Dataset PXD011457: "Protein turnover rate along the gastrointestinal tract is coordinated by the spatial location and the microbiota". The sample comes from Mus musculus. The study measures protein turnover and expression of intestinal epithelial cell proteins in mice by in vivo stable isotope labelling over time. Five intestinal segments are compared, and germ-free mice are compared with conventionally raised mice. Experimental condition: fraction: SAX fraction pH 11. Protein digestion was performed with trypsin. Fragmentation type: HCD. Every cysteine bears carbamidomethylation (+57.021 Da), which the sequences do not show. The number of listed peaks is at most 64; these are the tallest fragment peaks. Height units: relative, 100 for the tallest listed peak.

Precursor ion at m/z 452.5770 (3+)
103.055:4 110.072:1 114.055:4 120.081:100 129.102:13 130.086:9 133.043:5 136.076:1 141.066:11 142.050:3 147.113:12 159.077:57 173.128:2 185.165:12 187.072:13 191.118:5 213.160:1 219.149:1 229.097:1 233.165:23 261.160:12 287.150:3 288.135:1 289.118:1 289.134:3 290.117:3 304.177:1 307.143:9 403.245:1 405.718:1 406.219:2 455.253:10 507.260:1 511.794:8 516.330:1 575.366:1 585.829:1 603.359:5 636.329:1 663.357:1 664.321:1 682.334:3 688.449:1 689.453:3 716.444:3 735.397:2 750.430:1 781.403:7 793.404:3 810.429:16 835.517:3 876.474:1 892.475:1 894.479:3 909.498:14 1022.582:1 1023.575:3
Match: DAFLVFRSLCK (0.99)
Modifications: only the fixed ones; Calculated mass: 1354.7067 Da; Mass error: +1.8 ppm; Share of listed intensity explained: 80%; Neutral mass: 1354.709 Da; Residues the ladder does not order: D1-A2, S8-L9
Peak annotations: [(120.081, "imm(F)"), (129.102, "y1-H2O"), (130.086, "y1-NH3"), (133.043, "imm(C(cam))"), (147.113, "y1"), (159.077, "a2"), (185.165, "LV-CO internal"), (187.072, "b2"), (213.160, "LV internal"), (233.165, "FL-CO internal"), (261.160, "FL internal"), (289.134, "y2-H2O"), (290.117, "y2-NH3"), (304.177, "FR internal"), (307.143, "y2"), (403.245, "VFR internal"), (405.718, "y6^2+"), (455.253, "y7^2+"), (507.260, "y4"), (511.794, "y8^2+"), (516.330, "LVFR internal"), (663.357, "y5"), (793.404, "y6-NH3"), (810.429, "y6"), (892.475, "y7-NH3"), (909.498, "y7"), (1022.582, "y8")]